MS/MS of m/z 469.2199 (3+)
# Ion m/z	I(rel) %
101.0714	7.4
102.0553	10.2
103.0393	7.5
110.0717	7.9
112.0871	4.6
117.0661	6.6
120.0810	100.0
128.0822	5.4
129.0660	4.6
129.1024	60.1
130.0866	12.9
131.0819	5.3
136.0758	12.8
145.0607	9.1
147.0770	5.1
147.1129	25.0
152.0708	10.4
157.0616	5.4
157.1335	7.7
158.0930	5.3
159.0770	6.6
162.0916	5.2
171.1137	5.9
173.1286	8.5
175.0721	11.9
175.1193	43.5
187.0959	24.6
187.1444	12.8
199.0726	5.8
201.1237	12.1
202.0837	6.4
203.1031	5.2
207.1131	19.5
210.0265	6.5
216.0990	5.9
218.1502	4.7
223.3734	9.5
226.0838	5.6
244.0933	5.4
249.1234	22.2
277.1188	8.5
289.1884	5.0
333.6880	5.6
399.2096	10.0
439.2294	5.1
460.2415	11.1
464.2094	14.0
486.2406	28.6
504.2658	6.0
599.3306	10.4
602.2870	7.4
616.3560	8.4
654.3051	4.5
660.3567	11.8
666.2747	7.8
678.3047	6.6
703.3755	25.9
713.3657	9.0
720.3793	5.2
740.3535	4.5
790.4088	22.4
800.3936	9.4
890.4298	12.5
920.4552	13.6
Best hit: FENSQSNLSSHR
Posterior probability: 0.99
Could also be: nothing close
PTMs: none
Theoretical neutral mass: 1404.6382 Da
Mass error: -0.2 ppm
Explained intensity: 35%
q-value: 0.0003
Organism: Saccharomyces cerevisiae
Precursor neutral mass: 1404.638 Da
Fragment annotation:
* 120.08 = immonium F
* 175.12 = y1
* 486.24 = y4
* 249.12 = a2
* 599.33 = y5
* 102.06 = immonium E
* 399.21 = y3
* 800.39 = y7
* 713.37 = y6
* 277.12 = b2
* 110.07 = immonium H
* 101.07 = immonium Q
* 158.09 = y1-NH3
* 112.09 = immonium R-NH3

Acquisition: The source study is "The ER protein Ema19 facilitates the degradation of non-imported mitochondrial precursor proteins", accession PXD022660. Species listed for the study: Chlamydomonas reinhardtii and Saccharomyces cerevisiae. Recorded for this sample: material: cell lysate; medium: full medium with 2% glucose; extract: GFP-Trap co-immunoprecipitation, on-bead tryptic digest. Digested with trypsin. Mass spectrometer: Q Exactive HF. The peak lists were processed by MaxQuant, which moves fragments of known charge to their 1+ m/z.